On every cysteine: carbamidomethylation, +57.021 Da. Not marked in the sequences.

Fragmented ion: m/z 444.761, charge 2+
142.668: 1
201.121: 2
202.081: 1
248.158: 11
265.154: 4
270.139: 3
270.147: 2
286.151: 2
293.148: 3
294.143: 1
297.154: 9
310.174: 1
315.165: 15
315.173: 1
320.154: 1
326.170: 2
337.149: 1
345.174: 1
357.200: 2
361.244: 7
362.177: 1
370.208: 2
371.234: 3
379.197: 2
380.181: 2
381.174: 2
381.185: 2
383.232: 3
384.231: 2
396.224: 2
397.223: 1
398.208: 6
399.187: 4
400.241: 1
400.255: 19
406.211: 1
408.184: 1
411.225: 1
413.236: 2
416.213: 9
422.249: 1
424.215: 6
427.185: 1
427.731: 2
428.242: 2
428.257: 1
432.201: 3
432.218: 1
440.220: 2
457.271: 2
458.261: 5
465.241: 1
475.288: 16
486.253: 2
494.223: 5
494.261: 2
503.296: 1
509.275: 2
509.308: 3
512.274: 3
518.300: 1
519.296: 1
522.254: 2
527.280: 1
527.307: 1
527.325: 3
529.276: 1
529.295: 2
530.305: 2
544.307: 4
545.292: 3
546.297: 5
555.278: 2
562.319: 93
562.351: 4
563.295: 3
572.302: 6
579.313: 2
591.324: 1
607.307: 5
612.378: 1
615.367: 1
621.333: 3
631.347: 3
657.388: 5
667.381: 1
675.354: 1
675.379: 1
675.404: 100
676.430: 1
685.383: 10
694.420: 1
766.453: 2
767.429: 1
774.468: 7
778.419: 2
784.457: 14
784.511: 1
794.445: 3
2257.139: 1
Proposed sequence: NVISNITK
Posterior probability: 99%
Mods: none
Elemental formula: C38H69N11O13
Monoisotopic mass: 887.5076 Da
Matched intensity: 58%
Bonds covered: 6 of 7
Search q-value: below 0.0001
Protein: Squalene synthase (erg9, P36596)
Taxon: Schizosaccharomyces pombe
Explained peaks:
m/z 675.40: y6
m/z 562.32: y5
m/z 475.29: y4
m/z 315.17: internal ISN
m/z 248.16: y2
m/z 297.15: internal ISN-H2O
m/z 416.21: internal SNIT
m/z 361.24: y3
m/z 774.47: y7
m/z 458.26: y4-NH3
m/z 657.39: y6-H2O
m/z 544.31: y5-H2O
m/z 545.29: y5-NH3
m/z 396.22: b4-H2O
m/z 201.12: internal IS
m/z 457.27: y4-H2O
m/z 202.08: internal SN
m/z 310.17: b3-NH3

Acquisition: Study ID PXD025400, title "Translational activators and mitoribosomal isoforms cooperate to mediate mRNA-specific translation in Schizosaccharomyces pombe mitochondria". In terms of species, the sample is from Schizosaccharomyces pombe 927. Recorded for this sample: material: mitochondria; extract: anti-cMyc immunoprecipitate. Digestion of the proteins employed trypsin. The mass spectrometer used for acquisition was timsTOF Pro.